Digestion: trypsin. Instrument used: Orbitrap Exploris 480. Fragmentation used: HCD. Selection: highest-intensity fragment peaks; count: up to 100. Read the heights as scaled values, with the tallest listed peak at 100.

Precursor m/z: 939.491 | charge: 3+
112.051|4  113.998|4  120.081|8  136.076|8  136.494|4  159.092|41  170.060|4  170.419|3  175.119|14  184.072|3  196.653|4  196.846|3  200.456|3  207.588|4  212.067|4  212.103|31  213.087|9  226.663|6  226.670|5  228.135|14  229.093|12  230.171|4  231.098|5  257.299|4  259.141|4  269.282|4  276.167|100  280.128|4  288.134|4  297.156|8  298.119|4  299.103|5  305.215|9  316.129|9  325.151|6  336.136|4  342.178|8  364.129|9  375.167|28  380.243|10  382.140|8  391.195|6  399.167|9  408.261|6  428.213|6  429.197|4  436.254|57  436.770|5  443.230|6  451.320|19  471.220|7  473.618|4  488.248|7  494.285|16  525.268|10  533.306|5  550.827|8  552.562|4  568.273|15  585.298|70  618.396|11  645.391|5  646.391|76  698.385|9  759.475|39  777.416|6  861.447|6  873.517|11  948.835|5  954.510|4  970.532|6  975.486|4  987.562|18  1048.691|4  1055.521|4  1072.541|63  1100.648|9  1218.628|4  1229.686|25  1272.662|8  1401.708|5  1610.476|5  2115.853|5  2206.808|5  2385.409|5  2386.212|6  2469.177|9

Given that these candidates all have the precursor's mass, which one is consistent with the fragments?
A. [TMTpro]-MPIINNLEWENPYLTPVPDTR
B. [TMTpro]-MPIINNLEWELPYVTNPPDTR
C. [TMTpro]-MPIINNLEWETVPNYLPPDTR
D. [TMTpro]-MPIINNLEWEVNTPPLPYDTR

(C)

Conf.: confident
Labelled peaks:
175.12: y1
276.17: y2
391.20: y3
488.25: y4
585.30: y5
698.39: y6
861.45: y7
975.49: y8
1072.54: y9
1272.66: y11
1401.71: y12
436.25: b1
533.31: b2
646.39: b3
759.48: b4
873.52: b5
987.56: b6
1100.65: b7
1229.69: b8
259.14: y2-NH3
471.22: y4-NH3
568.27: y5-NH3
1055.52: y9-NH3
970.53: b6-NH3
408.26: a1
618.40: a3
212.10: int(PN)
213.09: int(PD)
228.14: int(IN)
229.09: int(NN)
231.10: int(ET)
288.13: int(EW-CO)
298.12: int(EW-H2O)
316.13: int(EW)
342.18: int(INN)
375.17: int(PNY)
136.08: imm Y
159.09: imm W
305.22: cleaved tag